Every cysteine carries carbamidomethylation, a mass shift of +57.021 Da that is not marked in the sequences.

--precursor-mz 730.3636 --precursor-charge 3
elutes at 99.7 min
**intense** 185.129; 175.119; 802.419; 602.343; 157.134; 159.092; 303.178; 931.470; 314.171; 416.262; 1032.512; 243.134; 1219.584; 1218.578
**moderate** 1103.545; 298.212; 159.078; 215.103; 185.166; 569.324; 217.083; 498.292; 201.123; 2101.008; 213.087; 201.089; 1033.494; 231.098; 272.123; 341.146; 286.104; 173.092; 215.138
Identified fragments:
| m/z | ion |
|---|---|
| 175.119 | y1 +R |
| 303.178 | y2 +Q |
| 416.262 | y3 +L |
| 602.343 | y4 +W |
| 802.419 | y6 +AE |
| 931.470 | y7 +E |
| 1032.512 | y8 +T |
| 1103.545 | y9 +A |
| 1218.578 | y10 +D |
| 185.129 | b2 +AL |
| 298.212 | b3 +L |
| 498.292 | b5 +EA |
| 569.324 | b6 +A |
| 2101.008 | y19-NH3 |
| 157.134 | a2 |
| 159.078 | internal AS |
| 173.092 | internal AT |
| 201.089 | internal EA |
| 213.087 | internal TE-H2O |
| 215.103 | internal VD |
| 215.138 | internal LE-CO |
| 217.083 | internal SE |
| 231.098 | internal TE |
| 243.134 | internal LE |
| 272.123 | internal EAA |
| 314.171 | internal LEA |
| 159.092 | W immonium |
| 1219.584 | y10 M+1 |
Best candidate: ALLEAASSEVDATEAEWLQR, 99%
Modified residues: none
Chemical formula: C94H149N25O35
Precursor error: +1.9 ppm
Explained intensity: 95%
Bonds covered: 13 of 19
Residues whose order the peaks leave open: A1-L2, E4-A5, S7-V10, A15-E16

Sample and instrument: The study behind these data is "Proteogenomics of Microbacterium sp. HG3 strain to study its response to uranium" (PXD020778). Species: Microbacterium sp. Proteins were separated by SDS-PAGE, gel bands were excised and digested with trypsin, and peptides were analysed by nanoLC-MS/MS with a 180-min gradient on a Q Exactive HF. Experimental condition: strain: HG3. The enzyme used for digestion was trypsin. Spectra from Q Exactive HF.